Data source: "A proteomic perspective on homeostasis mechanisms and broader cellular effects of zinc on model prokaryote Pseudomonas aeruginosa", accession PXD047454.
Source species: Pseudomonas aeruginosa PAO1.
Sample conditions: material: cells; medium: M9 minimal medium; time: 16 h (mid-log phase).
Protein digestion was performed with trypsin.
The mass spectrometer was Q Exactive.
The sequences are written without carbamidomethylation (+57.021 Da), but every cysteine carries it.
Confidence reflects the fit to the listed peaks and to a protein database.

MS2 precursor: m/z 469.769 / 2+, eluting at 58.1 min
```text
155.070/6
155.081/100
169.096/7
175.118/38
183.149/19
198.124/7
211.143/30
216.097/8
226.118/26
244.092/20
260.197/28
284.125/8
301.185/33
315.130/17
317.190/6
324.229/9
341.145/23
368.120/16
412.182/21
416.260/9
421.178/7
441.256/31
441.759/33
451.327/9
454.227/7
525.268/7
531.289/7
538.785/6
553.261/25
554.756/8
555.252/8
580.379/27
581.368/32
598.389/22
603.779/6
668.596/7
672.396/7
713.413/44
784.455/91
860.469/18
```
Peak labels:
260.197: y2
598.389: y5
713.413: y6
784.455: y7
441.256: y8++
155.081: b2
226.118: b3
341.145: b4
581.368: y5-NH3
198.124: a3
169.096: int PA
183.149: int PL-CO
211.143: int PL
216.097: int DQ-CO
244.092: int DQ
284.125: int PAD
315.130: int ADQ
324.229: int PLL
412.182: int PADQ
454.227: int DQPL
441.759: y8++ isotope
Plausible peptides: {"GPADQPLLK": "confident"}
Modified residues: none | Theoretical neutral mass: 937.5233 Da | Explained intensity: 70% | Backbone bonds with an ion: 5 of 8 | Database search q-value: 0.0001 | Protein match: Apolipoprotein N-acyltransferase (lnt, Q9ZI86) | Organism: Pseudomonas aeruginosa | Neutral mass: 937.523 Da | Order taken from the database: Q5-L7, L8-K9